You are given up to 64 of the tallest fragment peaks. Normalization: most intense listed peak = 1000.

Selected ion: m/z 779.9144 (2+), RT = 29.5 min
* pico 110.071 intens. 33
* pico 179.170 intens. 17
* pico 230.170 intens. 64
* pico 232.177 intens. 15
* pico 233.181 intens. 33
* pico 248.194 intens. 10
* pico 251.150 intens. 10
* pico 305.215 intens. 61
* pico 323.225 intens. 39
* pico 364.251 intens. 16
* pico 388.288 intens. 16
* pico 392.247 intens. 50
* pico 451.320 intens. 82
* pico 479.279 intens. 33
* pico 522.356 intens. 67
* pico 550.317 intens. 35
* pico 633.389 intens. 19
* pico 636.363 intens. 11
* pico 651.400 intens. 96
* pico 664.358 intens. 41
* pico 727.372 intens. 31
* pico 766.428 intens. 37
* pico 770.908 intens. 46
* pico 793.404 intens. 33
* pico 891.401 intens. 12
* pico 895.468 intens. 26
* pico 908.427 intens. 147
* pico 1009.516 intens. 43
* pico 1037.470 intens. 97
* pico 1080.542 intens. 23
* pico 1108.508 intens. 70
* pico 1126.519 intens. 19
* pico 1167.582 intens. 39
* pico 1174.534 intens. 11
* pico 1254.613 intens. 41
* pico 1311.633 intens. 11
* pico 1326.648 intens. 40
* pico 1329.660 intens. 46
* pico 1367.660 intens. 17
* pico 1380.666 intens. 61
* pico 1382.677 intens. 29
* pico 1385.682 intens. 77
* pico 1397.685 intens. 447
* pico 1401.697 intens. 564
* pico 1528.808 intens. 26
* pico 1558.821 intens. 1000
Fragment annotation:
  451.320 y1
  522.356 y2
  651.400 y3
  766.428 y4
  895.468 y5
  1009.516 y6
  1080.542 y7
  1167.582 y8
  392.247 b1
  479.279 b2
  550.317 b3
  664.358 b4
  793.404 b5
  908.427 b6
  1037.470 b7
  1108.508 b8
  633.389 y3-H2O
  891.401 b6-NH3
  364.251 a1
  636.363 a4
  770.908 prec-H2O++
  1558.821 prec
  305.215 intact tag
Likeliest peptide: (tmtpro)-SSANEDEAK(tmtpro)
Match confidence: 0.99
Runners-up: n/a
Mods: a TMTpro tag on the N-terminus and a TMTpro tag on K9 | Monoisotopic mass: 1557.8132 Da | Matched intensity: 56% | Bonds covered: 8 of 8 | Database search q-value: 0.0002 | Protein's organism: Rattus norvegicus

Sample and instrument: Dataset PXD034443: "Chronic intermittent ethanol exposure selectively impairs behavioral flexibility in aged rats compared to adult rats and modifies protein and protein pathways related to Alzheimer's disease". Taxonomy: Rattus norvegicus. The sample: material: hippocampus; time: young adult (8 weeks old at start); tmt mix: ethanol gavage and water gavage rats; fraction: 12. Proteins were cut into peptides with trypsin. The instrument was Q Exactive HF.